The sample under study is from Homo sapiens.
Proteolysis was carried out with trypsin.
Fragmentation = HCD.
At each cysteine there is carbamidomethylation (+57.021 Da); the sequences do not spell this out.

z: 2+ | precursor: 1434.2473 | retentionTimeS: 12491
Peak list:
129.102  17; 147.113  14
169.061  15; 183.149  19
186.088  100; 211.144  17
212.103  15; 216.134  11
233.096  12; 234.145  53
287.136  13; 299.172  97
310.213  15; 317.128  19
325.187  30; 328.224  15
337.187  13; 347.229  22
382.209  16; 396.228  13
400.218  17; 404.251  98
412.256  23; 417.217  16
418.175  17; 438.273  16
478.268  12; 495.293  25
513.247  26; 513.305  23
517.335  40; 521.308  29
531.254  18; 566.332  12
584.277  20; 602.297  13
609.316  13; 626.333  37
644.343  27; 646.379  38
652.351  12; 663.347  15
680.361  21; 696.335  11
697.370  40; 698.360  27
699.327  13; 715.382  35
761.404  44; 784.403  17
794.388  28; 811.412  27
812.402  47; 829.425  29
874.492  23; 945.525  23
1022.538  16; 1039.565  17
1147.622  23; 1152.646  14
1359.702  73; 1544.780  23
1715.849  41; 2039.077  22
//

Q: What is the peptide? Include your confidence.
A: GQILTMANPIIGNGGAPDTTALDELGLSK, probability 0.99

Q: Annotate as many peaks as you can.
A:
mz,ion
129.102,y1-H2O
147.113,y1
169.061,b2-NH3
183.149,int. PI-CO
186.088,b2
211.144,int. PI
212.103,int. NP
216.134,y2-H2O
233.096,int. TM
234.145,y2
299.172,b3
310.213,int. ILT-H2O
317.128,int. MAN
325.187,int. NPI
328.224,int. ILT
347.229,y3
404.251,y4
412.256,b4
417.217,int. LTMA
418.175,int. TMAN
438.273,int. NPII
495.293,b5-H2O
513.305,b5
517.335,y5
626.333,b6-H2O
644.343,b6
646.379,y6
697.370,b7-H2O
698.360,b7-NH3
715.382,b7
761.404,y7
811.412,b8-H2O
812.402,b8-NH3
829.425,b8
874.492,y8
945.525,y9
1022.538,b10-NH3
1039.565,b10
1147.622,y11
1152.646,b11
1359.702,y13
1544.780,y16
1715.849,y18
2039.077,y21

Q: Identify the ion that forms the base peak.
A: At m/z 186.088 the ion is b2, which denotes the first 2 residues (GQ), charge 1+.

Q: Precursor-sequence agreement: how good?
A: Against the calculated m/z of 1434.2446, the error is +1.9 ppm.